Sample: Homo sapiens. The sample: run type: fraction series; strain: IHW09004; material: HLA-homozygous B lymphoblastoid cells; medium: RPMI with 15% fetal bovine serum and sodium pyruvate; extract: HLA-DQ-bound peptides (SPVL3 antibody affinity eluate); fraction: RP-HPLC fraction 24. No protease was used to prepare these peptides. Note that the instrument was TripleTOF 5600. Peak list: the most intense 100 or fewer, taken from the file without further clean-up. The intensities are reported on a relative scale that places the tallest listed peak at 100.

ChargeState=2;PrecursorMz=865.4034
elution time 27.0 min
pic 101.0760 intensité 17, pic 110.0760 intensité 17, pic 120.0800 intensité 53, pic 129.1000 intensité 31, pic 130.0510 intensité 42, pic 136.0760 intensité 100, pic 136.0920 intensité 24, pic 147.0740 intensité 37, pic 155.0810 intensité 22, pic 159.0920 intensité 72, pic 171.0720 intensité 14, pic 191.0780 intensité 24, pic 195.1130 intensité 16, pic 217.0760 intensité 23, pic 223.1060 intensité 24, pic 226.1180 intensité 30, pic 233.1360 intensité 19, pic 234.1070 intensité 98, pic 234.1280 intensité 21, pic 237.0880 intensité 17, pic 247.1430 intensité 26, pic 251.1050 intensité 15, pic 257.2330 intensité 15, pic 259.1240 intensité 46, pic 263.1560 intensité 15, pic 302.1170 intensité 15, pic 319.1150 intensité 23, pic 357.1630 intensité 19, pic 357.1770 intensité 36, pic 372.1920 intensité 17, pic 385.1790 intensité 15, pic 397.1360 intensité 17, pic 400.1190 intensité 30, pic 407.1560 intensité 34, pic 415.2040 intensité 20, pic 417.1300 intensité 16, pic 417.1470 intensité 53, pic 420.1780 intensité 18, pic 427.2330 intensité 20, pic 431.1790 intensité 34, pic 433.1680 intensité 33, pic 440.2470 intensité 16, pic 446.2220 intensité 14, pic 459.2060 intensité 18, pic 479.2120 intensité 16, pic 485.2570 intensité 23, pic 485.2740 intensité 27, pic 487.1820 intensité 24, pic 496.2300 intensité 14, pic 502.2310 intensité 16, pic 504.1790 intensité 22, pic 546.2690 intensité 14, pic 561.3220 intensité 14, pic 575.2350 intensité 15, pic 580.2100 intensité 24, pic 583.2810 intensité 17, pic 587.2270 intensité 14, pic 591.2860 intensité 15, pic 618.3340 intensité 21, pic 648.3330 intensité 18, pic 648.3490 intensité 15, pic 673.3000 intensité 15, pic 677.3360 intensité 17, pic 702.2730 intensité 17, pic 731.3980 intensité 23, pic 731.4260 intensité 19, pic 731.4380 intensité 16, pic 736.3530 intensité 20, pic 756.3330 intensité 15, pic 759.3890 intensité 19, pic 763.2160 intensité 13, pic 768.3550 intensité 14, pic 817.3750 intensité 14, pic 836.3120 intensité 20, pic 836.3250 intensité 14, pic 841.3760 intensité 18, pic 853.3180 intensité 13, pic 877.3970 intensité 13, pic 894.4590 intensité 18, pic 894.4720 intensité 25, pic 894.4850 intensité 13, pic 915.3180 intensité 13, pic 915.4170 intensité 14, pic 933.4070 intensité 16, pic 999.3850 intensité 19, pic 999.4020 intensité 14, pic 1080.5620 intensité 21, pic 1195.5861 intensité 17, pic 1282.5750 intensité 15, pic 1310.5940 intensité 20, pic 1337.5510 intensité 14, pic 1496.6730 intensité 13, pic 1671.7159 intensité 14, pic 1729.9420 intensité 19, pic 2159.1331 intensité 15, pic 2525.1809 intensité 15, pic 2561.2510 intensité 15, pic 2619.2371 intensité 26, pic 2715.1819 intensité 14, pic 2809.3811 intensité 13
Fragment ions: 147.0740 = y1 +Q | 234.1070 = y2 +S | 420.1780 = y3 +W | 836.3250 = y6 +WDD | 999.3850 = y7 +Y | 247.1430 = b2 +VF | 618.3340 = b5 +KNE | 731.3980 = b6 +I | 894.4720 = b7 +Y | 1080.5620 = b8 +W | 1195.5861 = b9 +D | 1310.5940 = b10 +D | 1496.6730 = b11 +W | 130.0510 = y1-NH3 | 217.0760 = y2-NH3 | 1337.5510 = y10-H2O | 357.1770 = int(NEI) | 372.1920 = int(KNE) | 485.2740 = int(KNEI) | 580.2100 = int(YWDD) | 120.0800 = immonium F | 136.0760 = immonium Y | 159.0920 = immonium W
Candidate sequences: {"VFKNEIYWDDWSQ": "99%"}
Calculated mass: 1728.7784 Da | Precursor error: +8.0 ppm | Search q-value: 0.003 | Source protein: Sortilin-related receptor (SORL1, Q92673)